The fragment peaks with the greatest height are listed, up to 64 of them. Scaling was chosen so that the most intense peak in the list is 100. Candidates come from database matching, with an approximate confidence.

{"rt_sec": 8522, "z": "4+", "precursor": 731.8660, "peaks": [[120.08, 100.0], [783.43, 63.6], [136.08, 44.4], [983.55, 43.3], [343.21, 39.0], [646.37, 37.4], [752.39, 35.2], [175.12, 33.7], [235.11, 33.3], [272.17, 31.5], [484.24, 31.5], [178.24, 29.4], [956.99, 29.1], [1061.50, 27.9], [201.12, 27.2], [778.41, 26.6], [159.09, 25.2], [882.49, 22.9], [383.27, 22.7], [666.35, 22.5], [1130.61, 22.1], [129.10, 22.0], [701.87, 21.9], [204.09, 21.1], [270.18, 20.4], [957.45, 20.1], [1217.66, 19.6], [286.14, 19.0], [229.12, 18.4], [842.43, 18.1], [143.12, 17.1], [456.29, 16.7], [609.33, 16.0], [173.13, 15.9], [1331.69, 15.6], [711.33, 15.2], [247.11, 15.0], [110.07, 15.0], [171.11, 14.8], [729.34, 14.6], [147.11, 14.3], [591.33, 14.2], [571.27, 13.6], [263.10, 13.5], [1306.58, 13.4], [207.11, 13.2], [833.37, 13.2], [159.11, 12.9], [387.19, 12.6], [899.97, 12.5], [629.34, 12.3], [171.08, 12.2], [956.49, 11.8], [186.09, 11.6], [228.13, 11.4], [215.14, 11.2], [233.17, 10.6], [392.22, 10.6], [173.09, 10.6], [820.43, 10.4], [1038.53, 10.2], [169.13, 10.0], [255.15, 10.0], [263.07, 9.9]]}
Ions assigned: no assignments
Likeliest peptide: unknown
Observed mass: 2923.435 Da

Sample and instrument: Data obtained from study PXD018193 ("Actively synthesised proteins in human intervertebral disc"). Sample origin: Homo sapiens. Experimental condition: material: nucleus pulposus; clinical group: adolescent idiopathic scoliosis (young, non-degenerated); treatment: ex vivo explant culture with heavy arginine and lysine in hypoxia (1% oxygen); time: 7 days; medium: arginine- and lysine-free alpha-MEM with 10% dialysed FBS, Arg6 and Lys4. For digestion, trypsin was used. The spectra come from Orbitrap Fusion Lumos, and fragmentation was by HCD.